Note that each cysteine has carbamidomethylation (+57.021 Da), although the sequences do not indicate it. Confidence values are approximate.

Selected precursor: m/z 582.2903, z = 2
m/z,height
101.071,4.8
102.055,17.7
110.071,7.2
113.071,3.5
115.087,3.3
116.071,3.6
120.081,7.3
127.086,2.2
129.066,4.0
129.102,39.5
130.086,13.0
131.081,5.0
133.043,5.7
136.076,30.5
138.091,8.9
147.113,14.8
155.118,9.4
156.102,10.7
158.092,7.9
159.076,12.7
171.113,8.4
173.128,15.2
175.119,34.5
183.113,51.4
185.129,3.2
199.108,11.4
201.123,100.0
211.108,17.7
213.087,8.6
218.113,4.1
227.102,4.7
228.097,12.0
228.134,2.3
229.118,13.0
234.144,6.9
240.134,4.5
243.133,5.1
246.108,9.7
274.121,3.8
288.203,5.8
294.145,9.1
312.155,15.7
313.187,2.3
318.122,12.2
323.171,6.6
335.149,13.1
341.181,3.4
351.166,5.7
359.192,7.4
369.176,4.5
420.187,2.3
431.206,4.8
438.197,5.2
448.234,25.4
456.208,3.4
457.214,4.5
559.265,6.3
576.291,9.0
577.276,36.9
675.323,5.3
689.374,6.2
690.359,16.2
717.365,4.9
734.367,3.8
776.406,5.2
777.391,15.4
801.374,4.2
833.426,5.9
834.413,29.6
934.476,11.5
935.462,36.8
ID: EVTGSIQ[+0.9840]LCR
How sure: confident, 98%
Chemical formula: C47H82N14O18S
Calculated mass: 1162.5652 Da
Cleavages seen: 8 of 9
Protein match: Sarcoplasmic/endoplasmic reticulum calcium ATPase 1 (Atp2a1, Q8R429)
Position in protein: 606-615
Taxon: Mus musculus
Neutral mass: 1162.566 Da
Annotation:
- y1, 175.119
- y2, 335.149
- y3, 448.234
- y4, 577.276
- y5, 690.359
- y6, 777.391
- y7, 834.413
- y8, 935.462
- b2, 229.118
- y1-NH3, 158.092
- y2-NH3, 318.122
- y3-NH3, 431.206
- y4-H2O, 559.265
- b2-H2O, 211.108
- b3-H2O, 312.155
- b4-H2O, 369.176
- b5-H2O, 456.208
- a1, 102.055
- a2, 201.123
- int. TG-CO, 131.081
- int. TG, 159.076
- int. TGS-H2O, 228.097
- int. IQ[+0.9840], 243.133
- int. TGS, 246.108
- int. LC, 274.121
- int. TGSI, 359.192
- immonium C(cam), 133.043

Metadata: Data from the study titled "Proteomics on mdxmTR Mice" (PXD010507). The sample material stems from Mus musculus. Conditions of this sample: strain: mdxmTR; material: skeletal muscle. Protease used: trypsin. What were the spectra measured on? Q Exactive.